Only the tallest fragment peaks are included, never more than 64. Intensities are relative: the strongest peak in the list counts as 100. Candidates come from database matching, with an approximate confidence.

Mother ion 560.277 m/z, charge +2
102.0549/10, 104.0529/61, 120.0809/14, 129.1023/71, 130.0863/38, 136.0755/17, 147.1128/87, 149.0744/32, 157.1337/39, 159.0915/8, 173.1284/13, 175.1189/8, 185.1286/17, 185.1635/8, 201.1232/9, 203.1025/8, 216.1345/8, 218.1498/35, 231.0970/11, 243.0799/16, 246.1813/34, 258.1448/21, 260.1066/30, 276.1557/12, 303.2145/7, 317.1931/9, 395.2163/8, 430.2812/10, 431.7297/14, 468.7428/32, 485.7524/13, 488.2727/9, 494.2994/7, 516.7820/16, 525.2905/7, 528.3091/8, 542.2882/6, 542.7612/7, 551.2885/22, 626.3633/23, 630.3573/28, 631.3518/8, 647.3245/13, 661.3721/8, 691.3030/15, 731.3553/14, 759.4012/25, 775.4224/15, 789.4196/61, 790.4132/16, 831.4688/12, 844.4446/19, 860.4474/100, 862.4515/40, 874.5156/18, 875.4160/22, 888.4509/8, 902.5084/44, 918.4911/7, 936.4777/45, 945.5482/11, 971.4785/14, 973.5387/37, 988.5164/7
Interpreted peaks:
y1	175.1189
y3	317.1931
y4	430.2812
y6	630.3573
y7	759.4012
y8	860.4474
b2	260.1066
y5-NH3	542.2882
y9-NH3	971.4785
y9-H2O 2+	485.7524
b2-NH3	243.0799
E immonium	102.0549
M immonium	104.0529
Plausible peptides:
  MQTEAEIAAR, 0.99
PTMs: none
Monoisotopic mass: 1118.5390 Da
Intensity explained: 24%

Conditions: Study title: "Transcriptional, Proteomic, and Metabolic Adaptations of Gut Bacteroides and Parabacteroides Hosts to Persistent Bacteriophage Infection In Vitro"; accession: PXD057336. Enzyme used for proteolysis: trypsin. Fragmentation by HCD; spectra measured on Orbitrap Exploris 480.